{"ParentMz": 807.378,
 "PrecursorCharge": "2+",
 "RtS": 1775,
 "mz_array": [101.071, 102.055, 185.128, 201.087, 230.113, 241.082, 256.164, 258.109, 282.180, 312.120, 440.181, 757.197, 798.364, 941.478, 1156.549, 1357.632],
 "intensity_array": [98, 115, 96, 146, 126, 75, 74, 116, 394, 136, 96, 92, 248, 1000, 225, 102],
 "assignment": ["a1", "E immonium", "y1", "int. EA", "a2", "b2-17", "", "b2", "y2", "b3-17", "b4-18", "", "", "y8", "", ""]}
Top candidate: QEAESQPC[Carbamidomethyl]TSTLPR[Label:13C(6)15N(4)] - 90%
Matched intensity: 76%
Bond coverage: 4 of 13
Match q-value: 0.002
Observed mass: 1612.741 Da

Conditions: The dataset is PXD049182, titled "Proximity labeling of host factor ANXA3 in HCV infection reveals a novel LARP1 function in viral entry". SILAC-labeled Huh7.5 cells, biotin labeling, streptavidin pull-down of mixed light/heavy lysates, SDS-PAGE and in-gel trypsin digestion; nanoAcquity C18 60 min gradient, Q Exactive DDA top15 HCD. Conditions of this sample: organism: Homo sapiens; hepatitis C virus; strain: Huh7.5; material: cell lysate streptavidin pull-down; extract: biotinylated proteins, streptavidin enrichment, in-gel trypsin digest. The sample was digested using trypsin. Measured on Q Exactive (HCD).